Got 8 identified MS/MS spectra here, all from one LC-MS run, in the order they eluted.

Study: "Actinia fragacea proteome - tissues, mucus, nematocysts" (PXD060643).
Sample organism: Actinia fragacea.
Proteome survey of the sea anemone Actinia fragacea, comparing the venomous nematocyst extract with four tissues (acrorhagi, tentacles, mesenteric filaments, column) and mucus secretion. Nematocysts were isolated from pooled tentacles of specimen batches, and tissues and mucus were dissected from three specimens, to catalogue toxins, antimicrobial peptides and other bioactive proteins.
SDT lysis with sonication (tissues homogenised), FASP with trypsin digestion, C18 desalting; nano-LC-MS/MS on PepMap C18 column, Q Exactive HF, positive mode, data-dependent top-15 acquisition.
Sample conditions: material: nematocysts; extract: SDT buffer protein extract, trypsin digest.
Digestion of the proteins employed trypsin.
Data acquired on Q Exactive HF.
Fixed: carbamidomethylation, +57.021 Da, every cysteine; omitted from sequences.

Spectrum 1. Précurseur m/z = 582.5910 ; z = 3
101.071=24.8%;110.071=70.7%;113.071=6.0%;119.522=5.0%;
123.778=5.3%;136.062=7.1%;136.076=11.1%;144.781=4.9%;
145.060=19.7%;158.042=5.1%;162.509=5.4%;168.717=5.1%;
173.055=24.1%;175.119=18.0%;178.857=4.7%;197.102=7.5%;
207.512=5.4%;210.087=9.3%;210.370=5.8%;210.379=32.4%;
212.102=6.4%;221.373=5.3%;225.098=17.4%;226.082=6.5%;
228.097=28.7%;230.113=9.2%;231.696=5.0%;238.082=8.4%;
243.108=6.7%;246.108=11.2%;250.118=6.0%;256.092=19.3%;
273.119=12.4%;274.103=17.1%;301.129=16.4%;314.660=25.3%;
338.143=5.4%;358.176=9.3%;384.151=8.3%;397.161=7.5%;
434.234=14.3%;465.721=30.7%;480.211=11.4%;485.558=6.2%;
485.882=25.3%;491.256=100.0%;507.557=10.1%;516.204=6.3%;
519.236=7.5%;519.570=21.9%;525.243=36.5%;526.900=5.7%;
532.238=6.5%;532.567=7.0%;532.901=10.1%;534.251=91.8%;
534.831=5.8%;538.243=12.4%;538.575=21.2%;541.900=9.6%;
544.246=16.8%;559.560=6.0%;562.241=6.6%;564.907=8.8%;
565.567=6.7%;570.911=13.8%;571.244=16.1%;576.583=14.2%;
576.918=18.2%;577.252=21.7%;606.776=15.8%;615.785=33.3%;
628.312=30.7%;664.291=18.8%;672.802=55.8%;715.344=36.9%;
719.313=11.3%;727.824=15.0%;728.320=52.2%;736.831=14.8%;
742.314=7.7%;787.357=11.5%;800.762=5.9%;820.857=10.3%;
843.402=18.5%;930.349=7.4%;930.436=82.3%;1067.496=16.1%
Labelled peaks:
175.119,y1 +R
434.234,y4 +SAT
491.256,y5 +G
628.312,y6 +H
314.660,y6^2
715.344,y7 +S
358.176,y7^2
843.402,y8 +Q
930.436,y9 +S
465.721,y9^2
1067.496,y10 +H
534.251,y10^2
615.785,y11^2 +Y
672.802,y12^2 +N
736.831,y13^2 +Q
787.357,y14^2 +T
544.246,y15^3 +G
173.055,b2 +DG
274.103,b3 +T
516.204,b5 +QN
525.243,y10-H2O^2
606.776,y11-H2O^2
664.291,y12-NH3^2
727.824,y13-H2O^2
728.320,y13-NH3^2
256.092,b3-H2O
384.151,b4-H2O
145.060,a2
246.108,a3
576.583,parent-H2O^3
576.918,parent-NH3^3
197.102,internal HS-CO
212.102,internal TQ-H2O
225.098,internal HS
230.113,internal TQ
243.108,internal QN
301.129,internal YH
101.071,imm. Q
110.071,imm. H
136.076,imm. Y
577.252,parent-NH3^3 iso1
Likeliest peptide: DGTQNYHSQSHGSATR [0.99]
Modifications: none; Backbone bonds with an ion: 13 of 15

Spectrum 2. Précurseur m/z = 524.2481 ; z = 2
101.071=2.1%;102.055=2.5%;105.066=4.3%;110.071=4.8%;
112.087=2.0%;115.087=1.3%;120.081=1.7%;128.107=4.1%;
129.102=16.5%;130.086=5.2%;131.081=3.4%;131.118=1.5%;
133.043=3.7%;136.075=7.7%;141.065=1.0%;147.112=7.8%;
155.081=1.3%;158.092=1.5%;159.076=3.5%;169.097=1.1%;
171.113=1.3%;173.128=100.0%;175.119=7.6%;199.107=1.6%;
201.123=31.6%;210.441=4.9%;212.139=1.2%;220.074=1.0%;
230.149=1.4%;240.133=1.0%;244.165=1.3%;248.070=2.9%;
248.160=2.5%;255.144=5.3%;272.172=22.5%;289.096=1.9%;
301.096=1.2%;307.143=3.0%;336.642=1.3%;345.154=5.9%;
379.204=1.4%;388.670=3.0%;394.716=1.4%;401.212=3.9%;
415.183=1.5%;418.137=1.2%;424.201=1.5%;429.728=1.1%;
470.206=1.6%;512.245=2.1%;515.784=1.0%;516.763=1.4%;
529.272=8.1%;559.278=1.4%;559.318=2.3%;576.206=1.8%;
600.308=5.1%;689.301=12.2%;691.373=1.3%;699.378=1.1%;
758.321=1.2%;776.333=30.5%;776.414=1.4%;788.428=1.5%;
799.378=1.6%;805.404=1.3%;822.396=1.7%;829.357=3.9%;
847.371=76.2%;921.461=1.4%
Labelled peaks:
175.119,y1 +R
272.172,y2 +P
401.212,y3 +E
529.272,y4 +Q
689.301,y5 +C
345.154,y5^2
388.670,y6^2 +S
847.371,y7 +A
201.123,b2 +SI
158.092,y1-NH3
255.144,y2-NH3
512.245,y4-NH3
336.642,y5-NH3^2
829.357,y7-H2O
415.183,y7-H2O^2
173.128,a2
244.165,a3
131.081,internal AS-CO
141.065,internal AS-H2O
159.076,internal AS
220.074,internal SC-CO
248.070,internal SC
289.096,internal CQ
418.137,internal CQE
101.071,imm. Q
102.055,imm. E
112.087,imm. R-NH3
133.043,imm. C(cam)
Likeliest peptide: SIASCQEPR [0.99]
Modifications: only the fixed ones; Backbone bonds with an ion: 7 of 8

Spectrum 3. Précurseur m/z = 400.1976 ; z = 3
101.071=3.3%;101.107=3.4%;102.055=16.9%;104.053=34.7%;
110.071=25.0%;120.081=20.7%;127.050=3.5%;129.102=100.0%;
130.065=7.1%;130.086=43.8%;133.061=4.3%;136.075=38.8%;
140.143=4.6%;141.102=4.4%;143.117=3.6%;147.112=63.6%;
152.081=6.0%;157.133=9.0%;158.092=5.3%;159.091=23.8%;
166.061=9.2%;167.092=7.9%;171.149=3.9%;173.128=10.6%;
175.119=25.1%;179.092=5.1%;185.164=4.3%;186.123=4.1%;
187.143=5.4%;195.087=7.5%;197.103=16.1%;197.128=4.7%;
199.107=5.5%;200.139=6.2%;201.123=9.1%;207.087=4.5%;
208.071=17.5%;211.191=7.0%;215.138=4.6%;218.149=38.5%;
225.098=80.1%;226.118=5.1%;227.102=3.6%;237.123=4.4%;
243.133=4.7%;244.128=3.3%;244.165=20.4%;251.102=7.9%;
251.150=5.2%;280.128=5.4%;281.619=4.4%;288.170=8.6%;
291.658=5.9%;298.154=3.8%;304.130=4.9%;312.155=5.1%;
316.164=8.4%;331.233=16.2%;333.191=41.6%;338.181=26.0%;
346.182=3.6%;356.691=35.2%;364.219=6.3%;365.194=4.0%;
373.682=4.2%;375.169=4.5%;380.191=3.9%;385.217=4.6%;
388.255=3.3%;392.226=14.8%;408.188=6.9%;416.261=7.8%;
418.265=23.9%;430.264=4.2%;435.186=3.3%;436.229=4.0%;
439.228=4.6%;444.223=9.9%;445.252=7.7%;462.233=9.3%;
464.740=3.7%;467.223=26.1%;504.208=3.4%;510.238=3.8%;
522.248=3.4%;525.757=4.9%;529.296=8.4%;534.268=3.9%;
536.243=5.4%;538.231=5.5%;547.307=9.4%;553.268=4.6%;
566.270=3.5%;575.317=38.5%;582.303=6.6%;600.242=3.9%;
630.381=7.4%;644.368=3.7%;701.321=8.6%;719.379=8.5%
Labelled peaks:
147.112,y1 +K
218.149,y2 +A
331.233,y3 +L
418.265,y4 +S
547.307,y5 +E
534.268,y9^2
375.169,b3 +MKD
538.231,b4 +Y
129.102,y1-H2O
130.086,y1-NH3
200.139,y2-H2O
201.123,y2-NH3
529.296,y5-H2O
525.757,y9-NH3^2
510.238,a4
101.107,imm. K
102.055,imm. E
104.053,imm. M
136.075,imm. Y
Likeliest peptide: MKDYNESLAK [0.99]
Modifications: none; Backbone bonds with an ion: 8 of 9

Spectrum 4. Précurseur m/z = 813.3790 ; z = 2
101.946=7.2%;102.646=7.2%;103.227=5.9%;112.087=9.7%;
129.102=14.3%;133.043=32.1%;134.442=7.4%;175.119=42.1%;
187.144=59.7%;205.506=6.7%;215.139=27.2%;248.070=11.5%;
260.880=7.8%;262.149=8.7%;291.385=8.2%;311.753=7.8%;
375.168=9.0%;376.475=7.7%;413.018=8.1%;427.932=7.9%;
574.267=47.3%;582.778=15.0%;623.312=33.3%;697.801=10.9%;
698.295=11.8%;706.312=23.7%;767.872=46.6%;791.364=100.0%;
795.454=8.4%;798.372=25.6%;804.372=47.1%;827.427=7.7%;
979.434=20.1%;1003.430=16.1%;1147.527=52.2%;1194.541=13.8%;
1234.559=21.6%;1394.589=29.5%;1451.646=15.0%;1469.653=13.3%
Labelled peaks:
175.119,y1 +R
262.149,y2 +S
623.312,y5 +PTY
582.778,y10^2
706.312,y12^2 +CS
215.139,b2 +TI
375.168,b3 +C
1003.430,b9
1451.646,b13
979.434,y8-NH3
1147.527,y10-NH3
574.267,y10-NH3^2
1234.559,y11-NH3
1394.589,y12-NH3
697.801,y12-NH3^2
187.144,a2
804.372,parent-H2O^2
248.070,internal CS
112.087,imm. R-NH3
133.043,imm. C(cam)
Likeliest peptide: TICSPAGCRPTYSR [0.90]
Modifications: only the fixed ones; Backbone bonds with an ion: 6 of 13

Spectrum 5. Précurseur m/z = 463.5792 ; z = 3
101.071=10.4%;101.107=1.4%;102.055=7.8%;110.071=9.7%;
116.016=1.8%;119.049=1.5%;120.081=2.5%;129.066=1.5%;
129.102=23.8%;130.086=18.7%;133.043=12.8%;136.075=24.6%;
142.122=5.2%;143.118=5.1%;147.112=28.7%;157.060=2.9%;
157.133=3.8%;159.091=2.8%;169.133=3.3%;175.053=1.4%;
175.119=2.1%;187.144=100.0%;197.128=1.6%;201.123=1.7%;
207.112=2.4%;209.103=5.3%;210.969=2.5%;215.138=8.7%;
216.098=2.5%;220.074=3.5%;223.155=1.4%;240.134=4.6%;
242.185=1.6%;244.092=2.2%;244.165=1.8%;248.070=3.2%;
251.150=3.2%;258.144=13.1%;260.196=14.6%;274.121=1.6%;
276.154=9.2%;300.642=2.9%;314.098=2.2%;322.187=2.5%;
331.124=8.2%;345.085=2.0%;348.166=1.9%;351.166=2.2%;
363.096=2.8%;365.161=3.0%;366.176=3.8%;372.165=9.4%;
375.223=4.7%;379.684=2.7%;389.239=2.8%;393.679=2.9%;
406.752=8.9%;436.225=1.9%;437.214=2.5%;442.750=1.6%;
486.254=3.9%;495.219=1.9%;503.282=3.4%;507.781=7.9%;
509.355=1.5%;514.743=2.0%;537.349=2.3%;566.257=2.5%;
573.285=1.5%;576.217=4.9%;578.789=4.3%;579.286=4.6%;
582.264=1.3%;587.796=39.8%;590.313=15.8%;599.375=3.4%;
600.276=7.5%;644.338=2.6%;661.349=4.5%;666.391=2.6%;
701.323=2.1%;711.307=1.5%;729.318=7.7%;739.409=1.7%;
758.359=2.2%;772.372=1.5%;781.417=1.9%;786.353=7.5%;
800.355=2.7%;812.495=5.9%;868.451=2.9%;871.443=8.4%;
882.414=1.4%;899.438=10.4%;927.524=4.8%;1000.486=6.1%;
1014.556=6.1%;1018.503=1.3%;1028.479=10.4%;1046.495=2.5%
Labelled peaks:
147.112,y1 +K
276.154,y2 +E
389.239,y3 +I
599.375,y5 +PL
812.495,y7 +GR
406.752,y7^2
927.524,y8 +D
1014.556,y9 +S
507.781,y9^2
587.796,y10^2 +C
644.338,y11^2 +I
215.138,b2 +TI
1000.486,b9
129.102,y1-H2O
130.086,y1-NH3
258.144,y2-H2O
578.789,y10-H2O^2
579.286,y10-NH3^2
197.128,b2-H2O
187.144,a2
220.074,internal CS-CO
248.070,internal CS
274.121,internal IC
345.085,internal CSD-H2O
363.096,internal CSD
101.107,imm. K
102.055,imm. E
133.043,imm. C(cam)
Likeliest peptide: TICSDGRPLIEK [0.99]
Modifications: only the fixed ones; Backbone bonds with an ion: 9 of 11
Probable co-eluting peptide: YAHLDEASQDIK (3+), giving y2 260.196, b3 372.165, y3 375.223, y4 503.282, y5 590.313, b5 600.276, y6 661.349, b6 729.318, b7 800.355, y9 1018.503

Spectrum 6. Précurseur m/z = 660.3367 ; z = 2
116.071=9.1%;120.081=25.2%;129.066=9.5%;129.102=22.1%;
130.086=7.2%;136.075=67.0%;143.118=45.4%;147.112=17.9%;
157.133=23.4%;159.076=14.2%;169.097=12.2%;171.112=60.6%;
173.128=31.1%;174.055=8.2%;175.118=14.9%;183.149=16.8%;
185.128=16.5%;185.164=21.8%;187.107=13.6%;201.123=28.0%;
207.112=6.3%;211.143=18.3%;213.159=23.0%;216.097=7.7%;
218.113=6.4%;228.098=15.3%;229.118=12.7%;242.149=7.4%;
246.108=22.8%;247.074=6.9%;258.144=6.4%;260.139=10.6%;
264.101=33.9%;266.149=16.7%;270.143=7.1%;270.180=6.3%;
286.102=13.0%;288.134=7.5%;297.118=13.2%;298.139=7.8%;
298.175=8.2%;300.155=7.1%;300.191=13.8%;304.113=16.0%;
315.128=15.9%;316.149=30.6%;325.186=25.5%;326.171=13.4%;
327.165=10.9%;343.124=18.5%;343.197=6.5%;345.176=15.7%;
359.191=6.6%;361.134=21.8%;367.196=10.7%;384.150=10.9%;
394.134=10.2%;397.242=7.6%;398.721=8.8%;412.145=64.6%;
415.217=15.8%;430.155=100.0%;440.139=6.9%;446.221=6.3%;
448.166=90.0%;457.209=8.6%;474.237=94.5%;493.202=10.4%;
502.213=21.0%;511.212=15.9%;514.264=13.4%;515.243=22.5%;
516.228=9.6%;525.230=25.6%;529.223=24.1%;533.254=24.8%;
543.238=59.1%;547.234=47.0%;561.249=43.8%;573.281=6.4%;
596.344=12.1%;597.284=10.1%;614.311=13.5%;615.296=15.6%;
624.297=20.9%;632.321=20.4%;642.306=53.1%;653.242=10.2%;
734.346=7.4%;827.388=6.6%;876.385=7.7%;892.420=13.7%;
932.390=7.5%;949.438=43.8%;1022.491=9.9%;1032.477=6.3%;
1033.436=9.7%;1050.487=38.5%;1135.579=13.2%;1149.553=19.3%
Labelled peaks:
147.112,y1 +K
367.196,y3 +GY
514.264,y4 +F
734.346,y6 +GY
892.420,y8 +GT
949.438,y9 +G
1050.487,y10 +T
1149.553,y11 +V
171.112,b2 +AV
270.180,b3 +V
129.102,y1-H2O
130.086,y1-NH3
1032.477,y10-H2O
143.118,a2
120.081,imm. F
136.075,imm. Y
Likeliest peptide: AVVTGGTGYFGYK [0.99]
Modifications: none; Backbone bonds with an ion: 8 of 12

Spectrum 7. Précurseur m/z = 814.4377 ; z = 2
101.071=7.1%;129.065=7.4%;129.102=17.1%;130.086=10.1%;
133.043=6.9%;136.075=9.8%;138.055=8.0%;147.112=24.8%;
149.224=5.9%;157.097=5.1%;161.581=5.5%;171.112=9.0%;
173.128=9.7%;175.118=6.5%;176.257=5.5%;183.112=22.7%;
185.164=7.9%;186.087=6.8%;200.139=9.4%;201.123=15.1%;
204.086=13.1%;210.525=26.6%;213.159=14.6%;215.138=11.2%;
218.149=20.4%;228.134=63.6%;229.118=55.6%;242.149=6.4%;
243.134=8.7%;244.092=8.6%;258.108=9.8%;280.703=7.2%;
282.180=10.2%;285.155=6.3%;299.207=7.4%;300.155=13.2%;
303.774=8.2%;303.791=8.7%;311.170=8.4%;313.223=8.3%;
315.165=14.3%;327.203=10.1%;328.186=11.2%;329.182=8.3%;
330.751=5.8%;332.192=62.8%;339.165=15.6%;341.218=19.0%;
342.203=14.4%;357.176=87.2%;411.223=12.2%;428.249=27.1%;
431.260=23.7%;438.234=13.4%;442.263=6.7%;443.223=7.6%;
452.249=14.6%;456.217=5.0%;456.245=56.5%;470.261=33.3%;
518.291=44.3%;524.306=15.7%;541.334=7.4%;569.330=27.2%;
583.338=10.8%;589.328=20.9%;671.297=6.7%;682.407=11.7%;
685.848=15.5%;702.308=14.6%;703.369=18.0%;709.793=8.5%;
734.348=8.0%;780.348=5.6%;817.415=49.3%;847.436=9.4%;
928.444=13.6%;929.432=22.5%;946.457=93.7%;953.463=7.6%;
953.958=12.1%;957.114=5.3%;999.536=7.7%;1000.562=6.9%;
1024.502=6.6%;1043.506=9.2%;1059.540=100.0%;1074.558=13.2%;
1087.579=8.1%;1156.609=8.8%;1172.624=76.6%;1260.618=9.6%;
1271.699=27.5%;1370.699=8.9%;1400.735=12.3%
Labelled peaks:
147.112,y1 +K
218.149,y2 +A
332.192,y3 +N
431.260,y4 +V
518.291,y5 +S
589.328,y6 +A
703.369,y7 +N
817.415,y8 +N
946.457,y9 +E
1059.540,y10 +L
1172.624,y11 +L
1271.699,y12 +V
1400.735,y13 +E
129.065,b2 +GA
228.134,b3 +V
357.176,b4 +E
456.245,b5 +V
569.330,b6 +L
682.407,b7 +L
129.102,y1-H2O
130.086,y1-NH3
201.123,y2-NH3
315.165,y3-NH3
928.444,y9-H2O
929.432,y9-NH3
339.165,b4-H2O
438.234,b5-H2O
101.071,a2
200.139,a3
329.182,a4
428.249,a5
541.334,a6
171.112,internal AV
185.164,internal VL-CO
186.087,internal NA
213.159,internal VL
215.138,internal LE-CO
229.118,internal VE
243.134,internal LE
244.092,internal EN
285.155,internal VNA
300.155,internal AVE
328.186,internal VEV
342.203,internal EVL
470.261,internal LLEN
Likeliest peptide: GAVEVLLENNASVNAK [0.99]
Modifications: none; Backbone bonds with an ion: 14 of 15

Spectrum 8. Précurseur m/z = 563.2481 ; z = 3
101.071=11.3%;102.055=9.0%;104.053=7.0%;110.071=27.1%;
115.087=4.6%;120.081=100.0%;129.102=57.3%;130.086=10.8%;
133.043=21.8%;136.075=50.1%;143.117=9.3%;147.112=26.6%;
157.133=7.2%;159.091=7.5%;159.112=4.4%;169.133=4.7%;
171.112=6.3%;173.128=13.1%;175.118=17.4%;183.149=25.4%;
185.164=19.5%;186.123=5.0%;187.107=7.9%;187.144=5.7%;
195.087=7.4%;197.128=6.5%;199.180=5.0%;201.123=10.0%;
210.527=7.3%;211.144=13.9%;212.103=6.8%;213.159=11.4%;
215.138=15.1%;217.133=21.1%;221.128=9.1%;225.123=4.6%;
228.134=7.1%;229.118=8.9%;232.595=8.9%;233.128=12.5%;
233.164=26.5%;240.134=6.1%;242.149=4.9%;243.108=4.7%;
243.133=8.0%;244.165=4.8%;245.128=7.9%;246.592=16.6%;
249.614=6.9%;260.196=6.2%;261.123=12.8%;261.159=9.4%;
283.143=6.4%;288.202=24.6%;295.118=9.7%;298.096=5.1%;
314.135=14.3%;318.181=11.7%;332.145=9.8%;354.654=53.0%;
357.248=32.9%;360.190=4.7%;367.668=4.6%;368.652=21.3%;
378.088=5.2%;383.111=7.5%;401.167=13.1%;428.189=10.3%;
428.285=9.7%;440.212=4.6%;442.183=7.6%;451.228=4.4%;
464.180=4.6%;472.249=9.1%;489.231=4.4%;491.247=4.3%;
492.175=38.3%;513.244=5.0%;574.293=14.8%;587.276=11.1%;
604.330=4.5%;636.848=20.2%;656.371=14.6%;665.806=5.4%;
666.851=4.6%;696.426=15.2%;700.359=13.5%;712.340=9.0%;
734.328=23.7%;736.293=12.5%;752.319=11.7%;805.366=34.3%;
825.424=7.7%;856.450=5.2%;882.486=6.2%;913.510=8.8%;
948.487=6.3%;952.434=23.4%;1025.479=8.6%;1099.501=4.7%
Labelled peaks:
147.112,y1 +K
260.196,y2 +L
357.248,y3 +P
574.293,y5 +GC
734.328,y6 +C
367.668,y6^2
805.366,y7 +A
952.434,y8 +F
1099.501,y9 +F
195.087,b2 +HG
332.145,b3 +H
492.175,b4 +C
246.592,b4^2
295.118,b5^2 +P
736.293,b6 +F
368.652,b6^2
442.183,b7^2 +F
129.102,y1-H2O
130.086,y1-NH3
314.135,b3-H2O
464.180,a4
378.088,internal CGC
110.071,imm. H
120.081,imm. F
133.043,imm. C(cam)
Likeliest peptide: HGHCPFFACGCPLK [0.99]
Modifications: only the fixed ones; Backbone bonds with an ion: 11 of 13